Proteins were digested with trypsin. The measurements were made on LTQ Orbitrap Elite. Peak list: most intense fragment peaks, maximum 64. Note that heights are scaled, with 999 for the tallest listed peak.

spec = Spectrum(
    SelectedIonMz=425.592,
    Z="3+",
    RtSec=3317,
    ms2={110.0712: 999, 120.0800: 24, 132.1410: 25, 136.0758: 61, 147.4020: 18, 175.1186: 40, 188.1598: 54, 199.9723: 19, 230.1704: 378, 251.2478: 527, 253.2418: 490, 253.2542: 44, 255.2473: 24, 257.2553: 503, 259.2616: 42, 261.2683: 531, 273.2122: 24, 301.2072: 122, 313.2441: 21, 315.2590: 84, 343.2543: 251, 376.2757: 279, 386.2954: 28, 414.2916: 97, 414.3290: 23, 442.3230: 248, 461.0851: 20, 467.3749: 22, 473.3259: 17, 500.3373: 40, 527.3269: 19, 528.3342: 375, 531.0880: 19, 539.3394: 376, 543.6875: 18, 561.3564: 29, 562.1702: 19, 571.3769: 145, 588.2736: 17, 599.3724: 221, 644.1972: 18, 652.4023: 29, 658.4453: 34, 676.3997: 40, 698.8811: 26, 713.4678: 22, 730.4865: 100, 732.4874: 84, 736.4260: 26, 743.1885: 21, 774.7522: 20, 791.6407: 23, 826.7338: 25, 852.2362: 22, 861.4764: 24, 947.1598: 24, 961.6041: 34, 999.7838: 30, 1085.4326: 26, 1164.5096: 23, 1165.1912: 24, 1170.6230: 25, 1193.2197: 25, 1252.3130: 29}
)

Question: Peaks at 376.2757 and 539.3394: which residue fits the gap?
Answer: Difference 163.0637, in line with tyrosine (Y) (residue mass 163.0633).

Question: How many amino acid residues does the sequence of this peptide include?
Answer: The peptide is 7 residues long.

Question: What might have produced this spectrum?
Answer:
#1 (+229.16)-AINAHYK(+229.16), 99%

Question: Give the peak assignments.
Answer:
110.0712	immonium H
136.0758	immonium Y
230.1704	whole tag
273.2122	a1
301.2072	b1
376.2757	y1
386.2954	a2
414.2916	b2
500.3373	a3
528.3342	b3
539.3394	y2
571.3769	a4
599.3724	b4
676.3997	y3
736.4260	b5
861.4764	y5